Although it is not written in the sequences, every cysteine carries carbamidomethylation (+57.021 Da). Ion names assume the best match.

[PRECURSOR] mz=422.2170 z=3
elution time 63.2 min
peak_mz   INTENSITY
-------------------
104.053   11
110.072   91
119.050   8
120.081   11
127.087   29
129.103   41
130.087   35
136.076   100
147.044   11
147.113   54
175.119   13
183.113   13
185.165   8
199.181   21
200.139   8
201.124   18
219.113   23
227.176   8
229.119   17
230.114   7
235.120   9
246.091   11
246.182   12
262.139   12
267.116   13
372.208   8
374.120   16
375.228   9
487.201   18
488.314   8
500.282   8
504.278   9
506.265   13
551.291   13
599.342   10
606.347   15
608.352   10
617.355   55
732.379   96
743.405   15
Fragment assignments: 147.113 = y1 +K, 606.347 = y6, 743.405 = y7 +H, 372.208 = y7 2+, 551.291 = y10 2+ +MNL, 129.103 = y1-H2O, 130.087 = y1-NH3, 201.124 = y4-NH3 2+, 267.116 = a2, 246.091 = internal MN, 104.053 = Imm-M, 110.072 = Imm-H, 136.076 = Imm-Y
Ranked matches:
* YMNLHSTTGIK	highly likely
Modifications: none
Molecular formula: C55H89N15O17S
Error: +0.8 ppm
Bonds covered: 4 of 10
Organism: Gallus gallus
Measured neutral mass: 1263.629 Da
Peptide ends: one end was not made by the enzyme
Stretches of unproven order: M2-L4, S6-I10

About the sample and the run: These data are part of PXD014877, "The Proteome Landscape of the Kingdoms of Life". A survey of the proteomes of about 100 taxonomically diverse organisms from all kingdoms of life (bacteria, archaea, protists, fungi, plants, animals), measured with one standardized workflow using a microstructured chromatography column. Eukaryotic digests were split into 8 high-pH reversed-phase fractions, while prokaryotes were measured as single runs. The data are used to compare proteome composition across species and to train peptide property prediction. Recorded for this sample: organism: Gallus gallus; fraction: high-pH fraction 7. The digest was prepared with trypsin. Tandem mass spectra were obtained on Q Exactive by means of HCD fragmentation.